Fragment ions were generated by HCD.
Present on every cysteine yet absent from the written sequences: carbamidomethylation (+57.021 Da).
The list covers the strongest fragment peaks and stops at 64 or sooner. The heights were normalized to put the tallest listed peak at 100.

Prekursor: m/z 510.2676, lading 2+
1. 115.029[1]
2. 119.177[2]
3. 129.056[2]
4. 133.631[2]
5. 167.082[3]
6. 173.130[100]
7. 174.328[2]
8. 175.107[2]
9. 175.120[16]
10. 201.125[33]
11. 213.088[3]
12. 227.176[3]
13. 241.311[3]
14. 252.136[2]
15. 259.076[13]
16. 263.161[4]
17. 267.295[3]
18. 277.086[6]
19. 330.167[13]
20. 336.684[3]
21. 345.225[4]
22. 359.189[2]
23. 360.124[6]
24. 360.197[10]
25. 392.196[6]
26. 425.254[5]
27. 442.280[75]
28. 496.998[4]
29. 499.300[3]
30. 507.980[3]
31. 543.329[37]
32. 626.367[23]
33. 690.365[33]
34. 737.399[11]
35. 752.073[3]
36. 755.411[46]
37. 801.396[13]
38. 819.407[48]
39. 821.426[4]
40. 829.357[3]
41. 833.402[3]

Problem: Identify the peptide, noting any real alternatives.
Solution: {"SLEM[+15.9949]TPAVR": 0.99}

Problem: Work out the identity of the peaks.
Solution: 175.120 = y1, 345.225 = y3, 442.280 = y4, 543.329 = y5, 690.365 = y6, 819.407 = y7, 201.125 = b2, 330.167 = b3, 425.254 = y4-NH3, 263.161 = y5-H2O²⁺, 626.367 = y6-CH4SO, 336.684 = y6-H2O²⁺, 755.411 = y7-CH4SO, 801.396 = y7-H2O, 173.130 = a2, 259.076 = int. EM[+15.9949]-H2O, 277.086 = int. EM[+15.9949]

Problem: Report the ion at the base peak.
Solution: The ion observed at m/z 173.130 is a2. It represents the first 2 residues (SL), charge 1+, minus CO.